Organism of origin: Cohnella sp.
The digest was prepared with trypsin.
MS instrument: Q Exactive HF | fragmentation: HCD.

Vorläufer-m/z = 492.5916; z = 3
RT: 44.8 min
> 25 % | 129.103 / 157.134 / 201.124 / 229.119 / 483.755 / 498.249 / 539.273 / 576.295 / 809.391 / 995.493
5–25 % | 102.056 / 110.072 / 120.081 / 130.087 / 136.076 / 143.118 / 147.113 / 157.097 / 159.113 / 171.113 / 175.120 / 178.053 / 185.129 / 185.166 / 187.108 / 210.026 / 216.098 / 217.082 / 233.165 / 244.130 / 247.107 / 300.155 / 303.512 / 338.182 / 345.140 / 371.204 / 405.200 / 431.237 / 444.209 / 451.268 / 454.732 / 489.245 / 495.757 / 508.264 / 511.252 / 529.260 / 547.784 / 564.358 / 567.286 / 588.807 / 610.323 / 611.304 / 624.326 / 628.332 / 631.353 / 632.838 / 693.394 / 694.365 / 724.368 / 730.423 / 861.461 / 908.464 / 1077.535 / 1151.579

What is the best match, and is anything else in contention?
{"DIAVSEMVEQAKR": "99%"}

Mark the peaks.
- imm E, 102.06
- y1, 175.12
- a2, 201.12
- b2, 229.12
- b3, 300.16
- y7++, 431.24
- y8++, 495.76
- y9++, 539.27
- y10++, 588.81
- y11++, 624.33
- y5, 631.35
- y6, 730.42
- y7, 861.46
- y9, 1077.54

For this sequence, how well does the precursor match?
The expected m/z is 492.5889, making the error +5.4 ppm.

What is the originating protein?
UPF0145 protein KB449_12085 (KB449_12085, A0ABT6TG73, Cohnella hashimotonis), residues 59 to 71.